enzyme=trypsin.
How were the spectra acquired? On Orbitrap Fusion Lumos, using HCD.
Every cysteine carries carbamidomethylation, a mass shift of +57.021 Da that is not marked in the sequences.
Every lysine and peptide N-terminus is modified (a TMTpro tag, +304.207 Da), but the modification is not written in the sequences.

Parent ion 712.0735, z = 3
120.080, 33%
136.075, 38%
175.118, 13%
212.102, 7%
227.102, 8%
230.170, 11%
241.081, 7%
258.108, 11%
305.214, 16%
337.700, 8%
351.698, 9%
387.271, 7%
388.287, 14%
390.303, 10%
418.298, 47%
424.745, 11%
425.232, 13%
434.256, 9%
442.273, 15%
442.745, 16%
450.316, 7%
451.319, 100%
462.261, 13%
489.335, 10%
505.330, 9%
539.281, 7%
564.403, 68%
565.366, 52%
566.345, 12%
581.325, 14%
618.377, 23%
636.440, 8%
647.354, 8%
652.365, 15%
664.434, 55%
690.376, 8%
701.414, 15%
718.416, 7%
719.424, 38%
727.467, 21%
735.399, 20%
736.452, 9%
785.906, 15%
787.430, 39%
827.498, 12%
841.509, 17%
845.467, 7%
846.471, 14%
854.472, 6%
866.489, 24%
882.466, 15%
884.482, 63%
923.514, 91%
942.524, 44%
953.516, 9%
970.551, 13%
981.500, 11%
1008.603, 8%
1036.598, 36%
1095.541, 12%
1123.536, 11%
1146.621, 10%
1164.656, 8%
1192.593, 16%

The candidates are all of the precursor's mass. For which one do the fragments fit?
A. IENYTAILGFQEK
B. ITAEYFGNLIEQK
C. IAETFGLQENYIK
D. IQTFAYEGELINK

C, sequence IAETFGLQENYIK. b and y ions with a match: 2 for A, 3 for B, 13 for C and 3 for D.

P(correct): 99%
Fragment ions:
| m/z | ion |
|---|---|
| 120.080 | imm F |
| 136.075 | imm Y |
| 258.108 | internal QE |
| 305.214 | intact tag |
| 390.303 | a1 |
| 418.298 | b1 |
| 451.319 | y1 |
| 489.335 | b2 |
| 564.403 | y2 |
| 618.377 | b3 |
| 701.414 | b4-H2O |
| 719.424 | b4 |
| 727.467 | y3 |
| 841.509 | y4 |
| 866.489 | b5 |
| 923.514 | b6 |
| 953.516 | y5-NH3 |
| 970.551 | y5 |
| 1008.603 | a7 |
| 1036.598 | b7 |
| 1164.656 | b8 |